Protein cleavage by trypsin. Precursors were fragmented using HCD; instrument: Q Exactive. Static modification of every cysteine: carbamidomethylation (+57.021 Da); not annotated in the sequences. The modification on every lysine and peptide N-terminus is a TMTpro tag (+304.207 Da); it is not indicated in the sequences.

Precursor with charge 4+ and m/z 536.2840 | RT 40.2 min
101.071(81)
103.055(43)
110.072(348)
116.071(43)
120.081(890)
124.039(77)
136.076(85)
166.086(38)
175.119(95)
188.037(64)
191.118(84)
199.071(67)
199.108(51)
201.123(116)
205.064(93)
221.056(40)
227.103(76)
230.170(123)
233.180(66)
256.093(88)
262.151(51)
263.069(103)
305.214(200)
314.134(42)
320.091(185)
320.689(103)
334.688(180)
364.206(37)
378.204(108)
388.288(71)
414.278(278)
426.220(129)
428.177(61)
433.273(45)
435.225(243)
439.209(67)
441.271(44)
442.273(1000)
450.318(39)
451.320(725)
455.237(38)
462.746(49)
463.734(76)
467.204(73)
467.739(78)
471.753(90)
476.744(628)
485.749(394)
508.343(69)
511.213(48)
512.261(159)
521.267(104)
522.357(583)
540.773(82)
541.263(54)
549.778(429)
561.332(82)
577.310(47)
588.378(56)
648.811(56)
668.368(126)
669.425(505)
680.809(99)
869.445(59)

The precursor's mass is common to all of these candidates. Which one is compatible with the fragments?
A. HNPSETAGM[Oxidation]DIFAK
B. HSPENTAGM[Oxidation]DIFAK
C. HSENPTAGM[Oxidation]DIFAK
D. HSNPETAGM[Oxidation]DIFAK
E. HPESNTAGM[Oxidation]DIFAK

Best fit: E

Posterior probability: 99%
Peaks accounted for: b1 = 442.273, Imm-F = 120.081, y1 = 451.320, b6-H2O++ = 476.744, y2 = 522.357, y3 = 669.425, b8++ = 549.778, b6++ = 485.749, Imm-H = 110.072, a1 = 414.278, b5++ = 435.225, intact tag = 305.214, internal GM[Oxidation]D = 320.091, b3++ = 334.688, b7-H2O++ = 512.261, b5-H2O++ = 426.220, b3 = 668.368, b4++ = 378.204, b7++ = 521.267, internal M[Oxidation]D = 263.069, b10++ = 680.809, internal GM[Oxidation] = 205.064, b8-H2O++ = 540.773, internal PE = 227.103, internal PESN = 428.177, b5 = 869.445, b8-NH3++ = 541.263, internal PE-CO = 199.108, internal PES = 314.134